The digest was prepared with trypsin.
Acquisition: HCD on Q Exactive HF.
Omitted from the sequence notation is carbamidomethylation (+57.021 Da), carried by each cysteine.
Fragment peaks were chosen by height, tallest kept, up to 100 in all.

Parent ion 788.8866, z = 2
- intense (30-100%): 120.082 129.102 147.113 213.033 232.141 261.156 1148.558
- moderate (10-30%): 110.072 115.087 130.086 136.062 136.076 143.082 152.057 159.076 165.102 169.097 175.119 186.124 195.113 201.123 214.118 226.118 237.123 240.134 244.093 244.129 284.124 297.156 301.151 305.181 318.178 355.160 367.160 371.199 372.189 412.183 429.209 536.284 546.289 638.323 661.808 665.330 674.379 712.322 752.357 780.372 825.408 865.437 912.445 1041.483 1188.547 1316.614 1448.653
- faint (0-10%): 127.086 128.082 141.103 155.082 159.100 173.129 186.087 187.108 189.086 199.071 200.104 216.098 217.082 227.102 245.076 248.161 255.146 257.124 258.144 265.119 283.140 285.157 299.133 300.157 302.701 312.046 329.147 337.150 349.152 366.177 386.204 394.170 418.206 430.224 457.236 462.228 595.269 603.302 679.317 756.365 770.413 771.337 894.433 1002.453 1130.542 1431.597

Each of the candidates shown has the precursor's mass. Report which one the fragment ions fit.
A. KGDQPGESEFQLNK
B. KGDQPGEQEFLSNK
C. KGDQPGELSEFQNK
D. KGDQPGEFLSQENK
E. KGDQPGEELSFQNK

The answer is C.

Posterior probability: 0.99
Ions assigned: 120.082 = immonium F, 129.102 = y1-H2O, 130.086 = y1-NH3, 147.113 = y1, 169.097 = b2-NH3, 186.124 = b2, 244.129 = y2-NH3, 261.156 = y2, 283.140 = b3-H2O, 284.124 = b3-NH3, 300.157 = internal GEL, 301.151 = b3, 372.189 = y3-NH3, 412.183 = b4-NH3, 429.209 = b4, 536.284 = y4, 665.330 = y5, 712.322 = b7, 752.357 = y6, 780.372 = p-NH3^2, 825.408 = b8, 865.437 = y7, 894.433 = b9-H2O, 912.445 = b9, 1041.483 = b10, 1130.542 = y10-H2O, 1148.558 = y10, 1188.547 = b11, 1316.614 = b12, 1448.653 = y13